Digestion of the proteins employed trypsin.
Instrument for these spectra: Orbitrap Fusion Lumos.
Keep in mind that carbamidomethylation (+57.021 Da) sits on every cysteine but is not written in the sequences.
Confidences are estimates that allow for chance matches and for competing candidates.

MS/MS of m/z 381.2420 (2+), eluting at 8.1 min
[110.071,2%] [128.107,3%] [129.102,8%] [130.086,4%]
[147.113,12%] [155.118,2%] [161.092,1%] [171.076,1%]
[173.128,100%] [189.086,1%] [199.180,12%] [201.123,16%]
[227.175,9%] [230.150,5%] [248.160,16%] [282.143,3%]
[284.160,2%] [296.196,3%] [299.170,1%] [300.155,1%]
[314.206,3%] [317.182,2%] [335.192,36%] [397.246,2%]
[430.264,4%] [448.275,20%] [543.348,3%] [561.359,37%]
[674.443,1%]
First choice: SLLLSTK
Est. probability: 0.80
Other possibilities: SLLISTK (confidence 0.05); SLIISTK (confidence 0.05)
Precursor neutral mass: 760.469 Da
Assigned peaks (top candidate):
173.13  a2+
561.36  y5+
335.19  y3+
448.28  y4+
248.16  y2+
201.12  b2+
199.18  int. LL-CO
147.11  y1+
227.18  int. LL
129.10  y1-H2O+
230.15  y2-H2O+
130.09  y1-NH3+
430.26  y4-H2O+
296.20  b3-H2O+
314.21  b3+
543.35  y5-H2O+
317.18  y3-H2O+
171.08  int. ST-H2O
674.44  y6+
189.09  int. ST
161.09  int. ST-CO